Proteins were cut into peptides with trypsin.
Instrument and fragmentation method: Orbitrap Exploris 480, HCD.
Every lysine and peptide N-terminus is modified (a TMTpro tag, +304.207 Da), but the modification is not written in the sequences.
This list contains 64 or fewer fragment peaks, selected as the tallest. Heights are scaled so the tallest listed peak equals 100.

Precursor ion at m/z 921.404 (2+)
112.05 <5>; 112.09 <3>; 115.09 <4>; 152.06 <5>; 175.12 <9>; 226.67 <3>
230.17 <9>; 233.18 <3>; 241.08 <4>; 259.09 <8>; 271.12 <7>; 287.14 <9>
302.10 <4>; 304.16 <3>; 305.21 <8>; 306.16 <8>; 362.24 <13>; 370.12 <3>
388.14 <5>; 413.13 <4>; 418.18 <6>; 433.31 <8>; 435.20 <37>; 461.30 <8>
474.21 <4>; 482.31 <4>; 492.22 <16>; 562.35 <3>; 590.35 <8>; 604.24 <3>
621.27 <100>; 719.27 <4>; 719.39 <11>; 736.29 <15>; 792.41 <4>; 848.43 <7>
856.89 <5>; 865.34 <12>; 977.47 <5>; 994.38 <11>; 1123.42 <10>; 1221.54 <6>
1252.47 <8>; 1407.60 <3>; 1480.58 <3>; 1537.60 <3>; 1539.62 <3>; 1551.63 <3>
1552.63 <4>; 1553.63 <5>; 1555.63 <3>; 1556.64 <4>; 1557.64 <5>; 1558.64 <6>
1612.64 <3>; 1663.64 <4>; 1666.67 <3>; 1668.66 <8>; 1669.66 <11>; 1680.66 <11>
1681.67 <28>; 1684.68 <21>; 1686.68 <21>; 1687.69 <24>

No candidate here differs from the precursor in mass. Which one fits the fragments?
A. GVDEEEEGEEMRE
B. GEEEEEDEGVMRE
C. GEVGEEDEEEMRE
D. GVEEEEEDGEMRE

GVEEEEEDGEMRE, choice D.

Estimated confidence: 99%
Assigned peaks:
112.09: imm(R-NH3)
241.08: internal EE-H2O
259.09: internal EE
287.14: y2-NH3
302.10: internal EDG
304.16: y2
305.21: whole tag
362.24: b1
370.12: internal EEE-H2O
388.14: internal EEE
418.18: y3-NH3
433.31: a2
435.20: y3
461.30: b2
474.21: internal GEMR
562.35: a3
590.35: b3
604.24: y5-NH3
621.27: y5
719.27: y6-NH3
719.39: b4
736.29: y6
848.43: b5
865.34: y7
977.47: b6
994.38: y8
1123.42: y9
1221.54: b8
1252.47: y10
1407.60: b10
1480.58: y12